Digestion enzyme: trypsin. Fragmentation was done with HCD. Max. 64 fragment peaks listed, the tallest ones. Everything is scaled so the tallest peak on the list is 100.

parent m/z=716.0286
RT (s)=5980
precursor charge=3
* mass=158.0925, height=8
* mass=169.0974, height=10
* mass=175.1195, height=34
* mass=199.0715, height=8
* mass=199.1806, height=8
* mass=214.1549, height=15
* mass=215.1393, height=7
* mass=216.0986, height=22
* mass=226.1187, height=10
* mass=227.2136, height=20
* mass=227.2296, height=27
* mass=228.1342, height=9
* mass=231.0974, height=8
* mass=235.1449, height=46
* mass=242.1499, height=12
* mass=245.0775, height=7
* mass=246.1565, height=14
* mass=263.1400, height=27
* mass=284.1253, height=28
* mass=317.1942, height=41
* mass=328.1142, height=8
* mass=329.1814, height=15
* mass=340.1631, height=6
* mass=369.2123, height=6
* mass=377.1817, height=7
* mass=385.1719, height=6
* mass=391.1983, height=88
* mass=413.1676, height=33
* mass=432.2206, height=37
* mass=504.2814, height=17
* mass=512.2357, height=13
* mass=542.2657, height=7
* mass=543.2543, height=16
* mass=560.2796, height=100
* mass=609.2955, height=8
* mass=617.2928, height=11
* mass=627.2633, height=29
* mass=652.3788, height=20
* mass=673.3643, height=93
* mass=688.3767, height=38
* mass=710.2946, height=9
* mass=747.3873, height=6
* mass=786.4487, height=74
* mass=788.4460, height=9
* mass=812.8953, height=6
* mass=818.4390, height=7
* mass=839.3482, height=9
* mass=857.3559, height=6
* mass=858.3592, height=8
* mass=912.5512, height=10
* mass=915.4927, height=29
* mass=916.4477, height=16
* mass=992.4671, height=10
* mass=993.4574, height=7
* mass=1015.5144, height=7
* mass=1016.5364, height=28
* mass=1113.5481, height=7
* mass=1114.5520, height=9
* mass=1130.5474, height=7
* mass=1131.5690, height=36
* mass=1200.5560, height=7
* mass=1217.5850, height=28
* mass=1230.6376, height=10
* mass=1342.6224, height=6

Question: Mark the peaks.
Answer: 175.1195 (y1 +R), 246.1565 (y2 +A), 317.1942 (y3 +A), 432.2206 (y4 +D), 560.2796 (y5 +Q), 673.3643 (y6 +L), 786.4487 (y7 +L), 915.4927 (y8 +Q(+0.98)), 1016.5364 (y9 +T), 1131.5690 (y10 +D), 1230.6376 (y11 +V), 263.1400 (b2 +YV), 391.1983 (b3 +Q), 504.2814 (b4 +L), 916.4477 (b8), 1015.5144 (b9 +V), 1130.5474 (b10 +D), 158.0925 (y1-NH3), 542.2657 (y5-H2O), 543.2543 (y5-NH3), 1113.5481 (y10-H2O), 812.8953 (y15-H2O++), 1342.6224 (b12-H2O), 235.1449 (a2), 169.0974 (internal PA), 214.1549 (internal QL-CO), 228.1342 (internal VQ), 231.0974 (internal TQ(+0.98)), 242.1499 (internal QL), 245.0775 (internal DE), 284.1253 (internal PAD), 413.1676 (internal PADE), 512.2357 (internal PADEV), 627.2633 (internal PADEVD), 1114.5520 (y10-H2O iso1)

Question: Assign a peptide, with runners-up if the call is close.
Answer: YVQLPADEVDTQ(+0.98)LLQDAAR
Est. probability: 0.99
Runners-up: n/a